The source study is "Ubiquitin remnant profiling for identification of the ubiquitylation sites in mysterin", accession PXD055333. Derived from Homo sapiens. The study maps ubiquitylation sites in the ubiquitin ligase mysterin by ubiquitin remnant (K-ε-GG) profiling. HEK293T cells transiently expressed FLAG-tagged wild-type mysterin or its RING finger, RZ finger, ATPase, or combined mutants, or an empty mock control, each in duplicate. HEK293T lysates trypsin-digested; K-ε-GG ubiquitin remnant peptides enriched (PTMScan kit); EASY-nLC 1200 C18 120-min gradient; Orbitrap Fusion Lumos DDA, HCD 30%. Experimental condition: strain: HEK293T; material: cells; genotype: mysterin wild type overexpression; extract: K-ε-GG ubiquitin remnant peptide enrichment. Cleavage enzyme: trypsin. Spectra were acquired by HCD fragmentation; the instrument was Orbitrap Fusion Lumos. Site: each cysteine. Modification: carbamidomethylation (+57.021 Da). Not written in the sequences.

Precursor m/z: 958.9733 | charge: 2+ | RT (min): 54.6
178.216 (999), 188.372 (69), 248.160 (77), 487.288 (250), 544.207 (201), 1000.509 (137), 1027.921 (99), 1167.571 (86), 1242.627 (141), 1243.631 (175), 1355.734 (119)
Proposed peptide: [Acetyl]-METSALK[GG]QQEQPAATK
Est. probability: 90%
Also possible: none
Mods: acetylation on the N-terminus and a diglycine remnant of ubiquitin on K7 | Theoretical neutral mass: 1915.9309 Da | Cleavages seen: 5 of 15 | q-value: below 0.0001 | From protein: Replication factor C subunit 5 (RFC5, P40937) | Position in protein: 1-16 | Order taken from the database: M1-A5, Q8-Q11, P12-A14, T15-K16
Labelled peaks: 248.16 -> y2; 487.29 -> y5; 544.21 -> b5-18; 1000.51 -> y9; 1242.63 -> y10; 1243.63 -> y10+i; 1355.73 -> y11